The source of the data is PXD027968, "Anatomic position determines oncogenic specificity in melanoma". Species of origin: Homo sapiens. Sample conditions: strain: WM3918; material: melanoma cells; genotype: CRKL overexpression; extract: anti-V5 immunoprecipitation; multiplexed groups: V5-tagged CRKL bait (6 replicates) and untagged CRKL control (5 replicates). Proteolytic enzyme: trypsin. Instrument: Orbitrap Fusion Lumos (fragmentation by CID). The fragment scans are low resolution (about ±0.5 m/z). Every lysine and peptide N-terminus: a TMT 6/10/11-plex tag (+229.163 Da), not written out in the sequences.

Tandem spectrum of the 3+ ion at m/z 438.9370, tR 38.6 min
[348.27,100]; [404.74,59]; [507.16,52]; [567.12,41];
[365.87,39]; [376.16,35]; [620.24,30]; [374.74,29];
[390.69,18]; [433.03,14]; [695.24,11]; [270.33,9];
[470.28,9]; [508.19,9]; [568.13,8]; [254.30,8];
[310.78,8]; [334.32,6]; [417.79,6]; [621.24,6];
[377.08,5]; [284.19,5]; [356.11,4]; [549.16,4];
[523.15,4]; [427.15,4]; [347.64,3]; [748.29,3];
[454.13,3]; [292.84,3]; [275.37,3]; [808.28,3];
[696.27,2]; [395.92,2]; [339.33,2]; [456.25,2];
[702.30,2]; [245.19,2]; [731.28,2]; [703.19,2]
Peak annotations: 376.16 -> y1 +K; 507.16 -> y2 +M; 620.24 -> y3 +I; 748.29 -> y4 +Q; 374.74 -> y4(2+); 454.13 -> b2 +HS; 567.12 -> b3 +I; 284.19 -> b3(2+); 695.24 -> b4 +Q; 348.27 -> b4(2+); 808.28 -> b5 +I; 404.74 -> b5(2+); 470.28 -> b6(2+) +M; 549.16 -> b3-H2O; 433.03 -> precursor-H2O(3+); 377.08 -> y1+i; 508.19 -> y2+i; 568.13 -> b3+i; 621.24 -> y3+i; 696.27 -> b4+i
Suggested sequence: HSIQIMK
Posterior probability: 99%
PTMs: only the fixed ones
Molecular formula: C53[13C]8H105N13[15N]2O14S
Theoretical neutral mass: 1313.7895 Da
Matched intensity: 77%
Taxon: Homo sapiens